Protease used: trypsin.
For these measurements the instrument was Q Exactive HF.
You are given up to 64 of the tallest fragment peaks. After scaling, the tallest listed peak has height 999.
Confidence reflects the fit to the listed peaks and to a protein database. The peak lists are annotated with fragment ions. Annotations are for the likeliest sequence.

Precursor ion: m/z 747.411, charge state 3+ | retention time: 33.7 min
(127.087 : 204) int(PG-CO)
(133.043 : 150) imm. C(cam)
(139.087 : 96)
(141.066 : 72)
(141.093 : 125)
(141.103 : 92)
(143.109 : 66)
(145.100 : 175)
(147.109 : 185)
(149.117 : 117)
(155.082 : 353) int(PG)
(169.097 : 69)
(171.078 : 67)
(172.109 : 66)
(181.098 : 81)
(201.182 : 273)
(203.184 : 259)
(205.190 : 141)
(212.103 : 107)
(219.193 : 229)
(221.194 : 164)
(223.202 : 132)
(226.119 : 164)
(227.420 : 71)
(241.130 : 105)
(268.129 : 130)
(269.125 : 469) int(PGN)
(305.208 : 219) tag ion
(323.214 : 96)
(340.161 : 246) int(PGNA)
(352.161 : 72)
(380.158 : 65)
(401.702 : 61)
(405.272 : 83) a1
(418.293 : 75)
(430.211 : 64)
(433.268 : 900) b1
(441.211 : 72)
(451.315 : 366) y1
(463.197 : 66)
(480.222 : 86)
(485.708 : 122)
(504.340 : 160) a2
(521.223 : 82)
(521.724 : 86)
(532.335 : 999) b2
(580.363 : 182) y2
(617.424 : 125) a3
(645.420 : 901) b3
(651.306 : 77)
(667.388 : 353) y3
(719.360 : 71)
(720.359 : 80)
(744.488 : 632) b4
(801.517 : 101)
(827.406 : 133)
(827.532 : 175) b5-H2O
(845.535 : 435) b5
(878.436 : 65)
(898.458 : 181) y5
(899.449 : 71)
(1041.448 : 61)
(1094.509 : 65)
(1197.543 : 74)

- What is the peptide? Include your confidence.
  (itraq8)-QVLVTPGNAGTAC(cam)SEK(itraq8) - firm

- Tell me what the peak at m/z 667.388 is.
  The ion y3 accounts for m/z 667.388: the last 3 residues (SEK), charge 1+.